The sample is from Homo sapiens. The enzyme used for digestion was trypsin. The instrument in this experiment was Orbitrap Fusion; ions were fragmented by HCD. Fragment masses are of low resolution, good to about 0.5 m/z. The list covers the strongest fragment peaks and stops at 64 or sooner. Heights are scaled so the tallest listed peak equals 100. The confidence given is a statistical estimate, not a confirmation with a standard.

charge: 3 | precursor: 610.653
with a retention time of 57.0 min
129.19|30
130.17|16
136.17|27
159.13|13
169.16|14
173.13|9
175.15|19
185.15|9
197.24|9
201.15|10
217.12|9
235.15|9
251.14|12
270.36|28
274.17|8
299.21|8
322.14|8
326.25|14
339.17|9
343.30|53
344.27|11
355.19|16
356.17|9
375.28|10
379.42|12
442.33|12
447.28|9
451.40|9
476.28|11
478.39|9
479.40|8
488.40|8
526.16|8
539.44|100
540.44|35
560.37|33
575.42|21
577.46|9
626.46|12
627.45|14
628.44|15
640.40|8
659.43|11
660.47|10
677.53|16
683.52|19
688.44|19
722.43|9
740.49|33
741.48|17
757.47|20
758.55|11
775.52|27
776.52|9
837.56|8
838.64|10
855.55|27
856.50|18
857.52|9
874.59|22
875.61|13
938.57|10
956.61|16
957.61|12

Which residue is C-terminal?
Residue: arginine (R).

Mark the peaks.
y1	175.15
y3	343.30
y4	442.33
y5	539.44
y6	626.46
y7	683.52
y8	740.49
y9	855.55
y10	956.61
y13^2+	628.44
b4	476.28
b5	575.42
b6	688.44
b7	775.52
b8	874.59
b9^2+	488.40
y3-NH3	326.25
b7-H2O	757.47
y5 13C	540.44
y8 13C	741.48
b7-H2O 13C	758.55
b7 13C	776.52
y9 13C	856.50
b8 13C	875.61
y10 13C	957.61

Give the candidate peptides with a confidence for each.
KSMEVLSVTDGGSPVPAR, probability 99%

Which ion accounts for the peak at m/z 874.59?
Assignment for m/z 874.59: b8, i.e. the first 8 residues (KSMEVLSV), charge 1+.

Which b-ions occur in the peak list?
b4, b5, b6, b7, b8 and b9.